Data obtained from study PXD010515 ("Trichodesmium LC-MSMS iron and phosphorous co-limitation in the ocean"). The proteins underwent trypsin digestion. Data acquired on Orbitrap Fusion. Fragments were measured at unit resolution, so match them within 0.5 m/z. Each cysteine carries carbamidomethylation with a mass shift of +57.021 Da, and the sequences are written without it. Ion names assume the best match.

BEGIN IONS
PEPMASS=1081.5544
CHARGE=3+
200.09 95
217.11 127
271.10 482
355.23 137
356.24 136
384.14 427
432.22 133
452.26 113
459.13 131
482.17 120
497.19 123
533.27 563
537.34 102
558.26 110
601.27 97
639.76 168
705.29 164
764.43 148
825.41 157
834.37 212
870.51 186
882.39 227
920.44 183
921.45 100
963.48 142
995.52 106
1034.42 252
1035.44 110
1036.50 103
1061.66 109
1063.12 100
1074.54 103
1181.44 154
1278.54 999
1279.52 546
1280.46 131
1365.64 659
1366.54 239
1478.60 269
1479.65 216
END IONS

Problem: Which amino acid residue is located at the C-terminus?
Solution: Residue: arginine (R).

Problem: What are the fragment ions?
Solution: 533.27 (y5), 705.29 (y7 +GD), 834.37 (y8 +E), 963.48 (y9 +E), 482.17 (y9++), 1034.42 (y10 +A), 1181.44 (y11 +F), 1278.54 (y12 +P), 639.76 (y12++), 1365.64 (y13 +S), 1478.60 (y14 +L), 200.09 (b2 +AQ), 271.10 (b3 +A), 384.14 (b4 +I), 497.19 (b5 +I), 764.43 (b8 +GPI), 920.44 (b10 +GV), 459.13 (y4-NH3), 537.34 (b6-NH3), 921.45 (b10 M+1), 1279.52 (y12 M+1), 1366.54 (y13 M+1), 1479.65 (y14 M+1)

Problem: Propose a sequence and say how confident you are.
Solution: AQAIIGPIGVDLDDVSTVLSPFAEEGDGTISR 99%